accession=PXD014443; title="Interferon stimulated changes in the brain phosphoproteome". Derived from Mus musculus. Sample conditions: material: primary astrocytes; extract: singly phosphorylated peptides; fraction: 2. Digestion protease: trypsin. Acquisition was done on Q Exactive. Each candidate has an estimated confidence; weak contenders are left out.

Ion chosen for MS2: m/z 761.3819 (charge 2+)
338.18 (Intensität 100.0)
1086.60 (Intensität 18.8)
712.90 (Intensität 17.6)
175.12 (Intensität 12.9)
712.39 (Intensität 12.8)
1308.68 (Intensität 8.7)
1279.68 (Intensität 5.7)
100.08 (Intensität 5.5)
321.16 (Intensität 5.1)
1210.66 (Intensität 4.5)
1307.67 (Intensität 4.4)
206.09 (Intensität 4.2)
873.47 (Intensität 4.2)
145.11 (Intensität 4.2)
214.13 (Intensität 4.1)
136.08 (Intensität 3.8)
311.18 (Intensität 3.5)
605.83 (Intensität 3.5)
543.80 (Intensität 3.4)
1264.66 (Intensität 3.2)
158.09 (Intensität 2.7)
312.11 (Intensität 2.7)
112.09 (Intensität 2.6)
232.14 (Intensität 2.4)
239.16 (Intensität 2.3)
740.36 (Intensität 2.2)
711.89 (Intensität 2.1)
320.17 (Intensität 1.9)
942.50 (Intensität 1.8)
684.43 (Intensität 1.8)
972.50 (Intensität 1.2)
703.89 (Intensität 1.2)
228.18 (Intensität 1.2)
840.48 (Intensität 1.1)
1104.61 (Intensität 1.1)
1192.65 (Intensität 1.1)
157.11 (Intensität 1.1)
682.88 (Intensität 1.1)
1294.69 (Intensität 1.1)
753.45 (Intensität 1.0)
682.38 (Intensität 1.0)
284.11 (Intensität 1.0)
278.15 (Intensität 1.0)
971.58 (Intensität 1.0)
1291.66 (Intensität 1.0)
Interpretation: (itraq4)-S(ph)PTK(itraq4)SSLDYR, probability 0.99
Mods: an iTRAQ 4-plex tag on the N-terminus, phosphorylation on S1 and an iTRAQ 4-plex tag on K4; Theoretical neutral mass: 1520.7480 Da; Precursor error: +0.8 ppm; Share of listed intensity explained: 77%; Backbone bonds with an ion: 4 of 9; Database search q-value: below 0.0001; Source protein: RNA-binding protein 14 (Rbm14, Q8C2Q3); Position in protein: 627-636; Protein's organism: Mus musculus; Measured neutral mass: 1520.749 Da; Order not shown by the fragments: P2-K4, S5-D8
Ion assignments: [(338.18, "y2"), (1086.60, "b8-H3PO4"), (712.90, "prec-H3PO4(2+) 13C"), (175.12, "y1"), (712.39, "prec-H3PO4(2+)"), (321.16, "y2-NH3"), (1210.66, "y9"), (145.11, "cleaved tag"), (136.08, "immonium Y"), (311.18, "b2-H3PO4"), (605.83, "y9(2+)"), (543.80, "b8-H3PO4(2+)"), (158.09, "y1-NH3"), (312.11, "b1"), (112.09, "immonium R-NH3"), (740.36, "y6"), (320.17, "y2-H2O"), (684.43, "b4-H3PO4"), (1192.65, "y9-H2O"), (157.11, "y1-H2O"), (284.11, "a1"), (971.58, "b7-H3PO4")]